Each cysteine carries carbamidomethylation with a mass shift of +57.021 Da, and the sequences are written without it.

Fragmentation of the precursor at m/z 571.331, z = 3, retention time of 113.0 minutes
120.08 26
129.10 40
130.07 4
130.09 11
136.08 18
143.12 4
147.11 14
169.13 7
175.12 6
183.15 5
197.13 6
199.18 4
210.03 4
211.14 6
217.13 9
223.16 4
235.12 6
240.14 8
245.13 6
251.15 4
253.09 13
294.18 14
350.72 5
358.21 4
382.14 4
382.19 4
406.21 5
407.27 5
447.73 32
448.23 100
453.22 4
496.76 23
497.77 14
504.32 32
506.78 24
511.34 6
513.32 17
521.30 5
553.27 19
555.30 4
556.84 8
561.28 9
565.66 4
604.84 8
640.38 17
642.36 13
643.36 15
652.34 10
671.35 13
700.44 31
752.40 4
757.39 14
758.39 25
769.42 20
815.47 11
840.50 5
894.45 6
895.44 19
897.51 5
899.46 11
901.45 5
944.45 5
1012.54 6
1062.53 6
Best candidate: QRLLEEKDPVPLFK (almost certain)
PTMs: none | Calculated monoisotopic mass: 1710.9669 Da | Backbone bonds with an ion: 10 of 13 | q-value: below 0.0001
Assigned peaks: 147.11: y1, 294.18: y2, 407.27: y3, 504.32: y4, 700.44: y6, 350.72: y6²⁺, 815.47: y7, 511.34: b4, 640.38: b5, 769.42: b6, 897.51: b7, 1012.54: b8, 506.78: b8²⁺, 555.30: b9²⁺, 604.84: b10²⁺, 129.10: y1-H2O, 130.09: y1-NH3, 752.40: b6-NH3, 497.77: b8-H2O²⁺, 565.66: precursor-NH3³⁺, 358.21: internal PLF, 120.08: F immonium

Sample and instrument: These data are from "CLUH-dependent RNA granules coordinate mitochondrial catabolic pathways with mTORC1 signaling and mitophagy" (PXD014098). The sample analysed here came from Mus musculus. Conditions of this sample: material: primary hepatocytes; genotype: liver-specific Cluh knockout. Digestion: trypsin. MS2 spectra: HCD, acquired on Q Exactive.